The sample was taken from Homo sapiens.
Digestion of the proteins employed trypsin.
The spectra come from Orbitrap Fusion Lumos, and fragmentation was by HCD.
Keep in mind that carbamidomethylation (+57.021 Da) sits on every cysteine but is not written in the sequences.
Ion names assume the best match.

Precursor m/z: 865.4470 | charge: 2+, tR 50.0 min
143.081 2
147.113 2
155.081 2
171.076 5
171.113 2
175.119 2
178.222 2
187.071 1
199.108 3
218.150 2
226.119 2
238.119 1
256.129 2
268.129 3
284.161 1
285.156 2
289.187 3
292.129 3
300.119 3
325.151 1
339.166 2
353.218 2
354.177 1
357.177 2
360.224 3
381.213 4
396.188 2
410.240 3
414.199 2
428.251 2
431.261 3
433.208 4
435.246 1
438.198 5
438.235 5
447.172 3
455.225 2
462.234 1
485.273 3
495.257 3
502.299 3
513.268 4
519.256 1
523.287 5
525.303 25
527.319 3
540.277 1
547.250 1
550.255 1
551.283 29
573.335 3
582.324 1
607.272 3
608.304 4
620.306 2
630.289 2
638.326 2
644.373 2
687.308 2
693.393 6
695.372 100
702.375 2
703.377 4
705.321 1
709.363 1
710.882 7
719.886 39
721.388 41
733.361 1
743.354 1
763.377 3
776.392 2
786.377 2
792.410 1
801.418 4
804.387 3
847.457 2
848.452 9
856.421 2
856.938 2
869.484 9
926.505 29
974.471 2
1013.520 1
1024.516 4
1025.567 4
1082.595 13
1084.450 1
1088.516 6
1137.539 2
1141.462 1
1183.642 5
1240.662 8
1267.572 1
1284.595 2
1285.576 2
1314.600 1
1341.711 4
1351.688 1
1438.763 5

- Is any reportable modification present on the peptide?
  The answer is no.

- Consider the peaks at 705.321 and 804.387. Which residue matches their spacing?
  Between the peaks lies a gap of 99.066, matching valine (V), for which the residue mass is 99.068.

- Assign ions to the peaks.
  * 147.113 = y1
* 218.150 = y2
* 289.187 = y3
* 360.224 = y4
* 431.261 = y5
* 502.299 = y6
* 573.335 = y7
* 644.373 = y8
* 869.484 = y10
* 435.246 = y10^2+
* 926.505 = y11
* 1025.567 = y12
* 1082.595 = y13
* 1183.642 = y14
* 1240.662 = y15
* 1341.711 = y16
* 1438.763 = y17
* 719.886 = y17^2+
* 801.418 = y18^2+
* 292.129 = b3
* 547.250 = b6
* 705.321 = b8
* 804.387 = b9
* 485.273 = y6-NH3
* 710.882 = y17-H2O^2+
* 792.410 = y18-H2O^2+
* 630.289 = b7-H2O
* 687.308 = b8-H2O
* 786.377 = b9-H2O
* 519.256 = a6
* 776.392 = a9
* 856.938 = precursor-NH3^2+
* 238.119 = int. PTG-H2O
* 256.129 = int. PTG
* 285.156 = int. AAAA
* 354.177 = int. GPQA
* 357.177 = int. PTGT
* 414.199 = int. PTGTG
* 513.268 = int. PTGTGV

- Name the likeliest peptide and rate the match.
  AGYPTGTGVGPQAAAAAAAK
Confidence in the match: firm

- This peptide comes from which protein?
  Elastin (ELN, P15502), residues 242 to 261.